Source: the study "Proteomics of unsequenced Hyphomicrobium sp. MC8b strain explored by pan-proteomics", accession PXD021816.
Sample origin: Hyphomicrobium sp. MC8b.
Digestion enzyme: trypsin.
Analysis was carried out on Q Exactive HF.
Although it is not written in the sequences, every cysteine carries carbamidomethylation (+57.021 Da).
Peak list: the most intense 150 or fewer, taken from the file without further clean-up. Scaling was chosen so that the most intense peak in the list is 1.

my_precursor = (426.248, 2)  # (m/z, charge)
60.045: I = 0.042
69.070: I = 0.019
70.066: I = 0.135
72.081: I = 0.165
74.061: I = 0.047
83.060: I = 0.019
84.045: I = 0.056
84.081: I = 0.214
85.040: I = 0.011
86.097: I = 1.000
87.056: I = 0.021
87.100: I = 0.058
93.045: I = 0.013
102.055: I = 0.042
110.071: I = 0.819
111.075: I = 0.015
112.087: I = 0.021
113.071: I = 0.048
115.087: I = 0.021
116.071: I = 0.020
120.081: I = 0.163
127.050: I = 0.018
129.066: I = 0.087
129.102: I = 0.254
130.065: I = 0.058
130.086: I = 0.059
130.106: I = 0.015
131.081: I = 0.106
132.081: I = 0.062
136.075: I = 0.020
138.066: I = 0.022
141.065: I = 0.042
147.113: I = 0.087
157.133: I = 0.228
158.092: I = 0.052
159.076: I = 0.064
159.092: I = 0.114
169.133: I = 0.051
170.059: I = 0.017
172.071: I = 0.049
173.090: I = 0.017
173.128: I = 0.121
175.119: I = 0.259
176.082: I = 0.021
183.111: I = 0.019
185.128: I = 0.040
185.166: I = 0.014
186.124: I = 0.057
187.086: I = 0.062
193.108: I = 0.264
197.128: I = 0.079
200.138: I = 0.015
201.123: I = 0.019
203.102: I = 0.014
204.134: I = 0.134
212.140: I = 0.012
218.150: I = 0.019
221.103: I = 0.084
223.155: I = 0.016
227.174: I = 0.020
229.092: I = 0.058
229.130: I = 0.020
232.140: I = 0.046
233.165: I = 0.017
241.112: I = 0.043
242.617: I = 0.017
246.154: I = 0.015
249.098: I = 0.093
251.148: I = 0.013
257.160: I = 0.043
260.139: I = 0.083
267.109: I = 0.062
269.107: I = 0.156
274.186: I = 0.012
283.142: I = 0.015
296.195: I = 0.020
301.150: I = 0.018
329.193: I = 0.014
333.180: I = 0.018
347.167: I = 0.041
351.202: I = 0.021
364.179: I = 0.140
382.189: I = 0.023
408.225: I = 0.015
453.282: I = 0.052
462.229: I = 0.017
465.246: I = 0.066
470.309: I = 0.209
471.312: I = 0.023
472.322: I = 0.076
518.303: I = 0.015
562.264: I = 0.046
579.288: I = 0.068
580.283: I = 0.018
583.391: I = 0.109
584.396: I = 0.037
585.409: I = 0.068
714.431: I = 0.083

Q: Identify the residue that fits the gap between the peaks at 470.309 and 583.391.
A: Difference 113.082, in line with leucine or isoleucine (L/I) (residue mass 113.084).

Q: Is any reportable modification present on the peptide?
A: No, nothing to report.

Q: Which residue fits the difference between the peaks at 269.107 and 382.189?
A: The interval measures 113.082 and matches leucine or isoleucine (L/I), residue mass 113.084.

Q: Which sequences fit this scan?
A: HMIPVVR
Confidence: 95%

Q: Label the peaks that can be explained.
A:
ion	m/z
imm. P	70.066
imm. V	72.081
imm. L/I	86.097
imm. L/I isotope	87.100
imm. H	110.071
imm. H isotope	111.075
imm. R-NH3	112.087
y1-NH3	158.092
int. PV-CO	169.133
y1	175.119
int. PV	197.128
a2	241.112
y2-NH3	257.160
b2	269.107
y2	274.186
int. PVV	296.195
b3-H2O	364.179
b3	382.189
y4-NH3	453.282
y4	470.309
y4 isotope	471.312
y5	583.391
y5 isotope	584.396
y6	714.431

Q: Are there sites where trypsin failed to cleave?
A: No.

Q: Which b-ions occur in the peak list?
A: b2 and b3.

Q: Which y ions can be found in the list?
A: y1, y2, y4, y5 and y6.

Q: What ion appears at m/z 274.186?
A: m/z 274.186 is due to y2, that is, the last 2 residues (VR), charge 1+.